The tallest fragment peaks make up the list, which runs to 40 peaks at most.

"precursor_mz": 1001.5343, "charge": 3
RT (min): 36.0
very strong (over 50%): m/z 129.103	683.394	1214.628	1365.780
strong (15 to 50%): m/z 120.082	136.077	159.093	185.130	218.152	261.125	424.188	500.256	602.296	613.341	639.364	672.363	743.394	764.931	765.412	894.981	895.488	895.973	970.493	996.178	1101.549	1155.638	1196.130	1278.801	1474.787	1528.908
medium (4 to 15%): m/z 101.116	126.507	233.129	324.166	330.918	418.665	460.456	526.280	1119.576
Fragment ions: 136.077: imm(Y), 159.093: imm(W), 185.130: b2, 218.152: y2, 233.129: int PY-CO, 261.125: int PY, 424.188: int PYY, 500.256: b4, 613.341: b5, 672.363: y6, 683.394: y13++, 743.394: y7, 764.931: y14++, 894.981: y16++, 895.488: y16++ 13C, 970.493: b8, 1101.549: b9, 1155.638: y11, 1214.628: b10, 1365.780: y13
Candidates:
1) ALEWLKDNMIPYYPLGVQKAPEEVKA - fairly confident, 90%
Mass error: +6.2 ppm; Bonds covered: 12 of 25; Source protein: Ketoisovalerate oxidoreductase subunit VorA (DEACI_2535, A0A8S0XY86); Protein positions: 224-249; Protein's organism: Acididesulfobacillus acetoxydans; Measured neutral mass: 3001.581 Da; Order not shown by the fragments: A1-L2, E3-W4, K6-N8, P11-Y12, P14-L15, G16-K19, P21-V24, K25-A26

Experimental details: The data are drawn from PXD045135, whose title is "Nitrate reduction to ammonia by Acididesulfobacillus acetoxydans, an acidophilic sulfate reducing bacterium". Sample: Acididesulfobacillus acetoxydans. Sample details: strain: DSM 29876; material: cells; medium: anoxic basal medium with glycerol and yeast extract; time: mid-exponential phase; treatment: nitrate as electron acceptor (20 mM nitrate). The digest was prepared with trypsin. Peptides were fragmented with HCD and the spectra were recorded on Orbitrap Exploris 480.